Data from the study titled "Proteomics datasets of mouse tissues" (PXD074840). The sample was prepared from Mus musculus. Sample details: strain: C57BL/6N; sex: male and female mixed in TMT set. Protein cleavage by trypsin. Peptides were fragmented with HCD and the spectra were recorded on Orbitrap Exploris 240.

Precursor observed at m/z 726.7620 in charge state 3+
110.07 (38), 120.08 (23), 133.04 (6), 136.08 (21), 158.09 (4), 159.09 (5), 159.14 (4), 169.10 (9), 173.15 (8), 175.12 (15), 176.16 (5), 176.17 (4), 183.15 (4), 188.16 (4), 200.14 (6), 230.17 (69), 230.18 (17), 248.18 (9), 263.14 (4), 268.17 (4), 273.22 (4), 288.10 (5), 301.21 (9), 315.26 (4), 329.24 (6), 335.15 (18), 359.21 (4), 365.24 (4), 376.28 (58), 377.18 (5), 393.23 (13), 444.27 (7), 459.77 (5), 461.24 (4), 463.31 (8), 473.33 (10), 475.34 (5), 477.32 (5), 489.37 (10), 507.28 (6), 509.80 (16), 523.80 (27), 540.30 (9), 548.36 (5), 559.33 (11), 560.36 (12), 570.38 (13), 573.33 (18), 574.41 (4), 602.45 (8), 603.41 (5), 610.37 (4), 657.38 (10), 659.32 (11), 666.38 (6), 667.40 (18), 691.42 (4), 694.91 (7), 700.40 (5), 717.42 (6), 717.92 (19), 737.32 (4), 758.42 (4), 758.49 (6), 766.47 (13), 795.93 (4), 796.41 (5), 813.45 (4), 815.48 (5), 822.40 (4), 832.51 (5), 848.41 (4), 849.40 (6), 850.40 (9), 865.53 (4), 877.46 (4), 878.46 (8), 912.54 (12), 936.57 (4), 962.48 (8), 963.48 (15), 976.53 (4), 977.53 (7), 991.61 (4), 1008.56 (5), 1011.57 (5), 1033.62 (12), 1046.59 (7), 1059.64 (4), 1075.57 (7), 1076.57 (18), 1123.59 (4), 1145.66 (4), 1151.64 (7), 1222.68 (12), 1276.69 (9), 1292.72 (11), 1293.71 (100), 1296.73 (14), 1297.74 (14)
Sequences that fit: {"(tmt)-K(tmt)DESQVPAVVGFSK(tmt)": 0.99}
Modified residues: a TMT 6/10/11-plex tag on the N-terminus, a TMT 6/10/11-plex tag on K1 and a TMT 6/10/11-plex tag on K14 | Molecular formula: C90[13C]12H167N20[15N]3O28 | Monoisotopic mass: 2177.2665 Da | Precursor error: -1.0 ppm | Explained intensity: 28% | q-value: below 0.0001 | Protein match: Nidogen-1 (Nid1, P10493) | Measured neutral mass: 2177.264 Da
Peak assignments: 120.08 [imm F]; 230.17 [whole tag]; 268.17 [internal-VPA]; 376.28 [y_1]; 459.77 [b_4^2]; 463.31 [y_2]; 523.80 [b_5^2]; 573.33 [b_6^2]; 610.37 [y_3]; 657.38 [b_8^2]; 667.40 [y_4]; 766.47 [y_5]; 865.53 [y_6]; 936.57 [y_7]; 1033.62 [y_8]; 1046.59 [b_5]; 1145.66 [b_6]